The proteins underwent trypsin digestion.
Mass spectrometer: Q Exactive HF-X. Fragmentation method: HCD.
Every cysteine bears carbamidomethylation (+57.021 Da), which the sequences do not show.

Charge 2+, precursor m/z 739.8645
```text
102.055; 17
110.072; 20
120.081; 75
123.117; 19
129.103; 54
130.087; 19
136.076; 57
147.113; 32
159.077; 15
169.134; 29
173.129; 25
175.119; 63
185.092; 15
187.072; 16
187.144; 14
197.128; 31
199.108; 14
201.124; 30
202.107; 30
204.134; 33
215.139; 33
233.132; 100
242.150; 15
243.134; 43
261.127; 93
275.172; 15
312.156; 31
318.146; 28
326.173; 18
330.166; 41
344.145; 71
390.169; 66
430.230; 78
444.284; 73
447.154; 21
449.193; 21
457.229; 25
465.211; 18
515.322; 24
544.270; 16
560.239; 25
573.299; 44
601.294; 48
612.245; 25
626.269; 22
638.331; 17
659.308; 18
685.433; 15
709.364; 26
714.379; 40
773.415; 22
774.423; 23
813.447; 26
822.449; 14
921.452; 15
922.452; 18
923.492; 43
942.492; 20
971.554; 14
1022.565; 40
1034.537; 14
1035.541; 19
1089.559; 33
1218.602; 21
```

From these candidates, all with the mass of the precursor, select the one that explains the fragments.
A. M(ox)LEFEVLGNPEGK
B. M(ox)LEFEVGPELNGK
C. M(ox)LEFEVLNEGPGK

A = M(ox)LEFEVLGNPEGK.

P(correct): 0.99
Ions assigned: {"immonium E": 102.055, "immonium F": 120.081, "y1-H2O": 129.103, "y1-NH3": 130.087, "y1": 147.113, "b2-CH4SO": 197.128, "y2": 204.134, "a2": 233.132, "b2": 261.127, "b3-CH4SO": 326.173, "b3": 390.169, "y4": 430.230, "y5": 544.270, "y6": 601.294, "y7": 714.379, "y8": 813.447, "y9": 942.492, "y10": 1089.559, "y11": 1218.602}
Probable second peptide in the scan: DDLIVTLAGYKDR/2 at m/z 739.90, with y1 175.119, b3 344.145, b4 457.229, y5 638.331, y6 709.364, y7 822.449, y8 923.492, y9 1022.565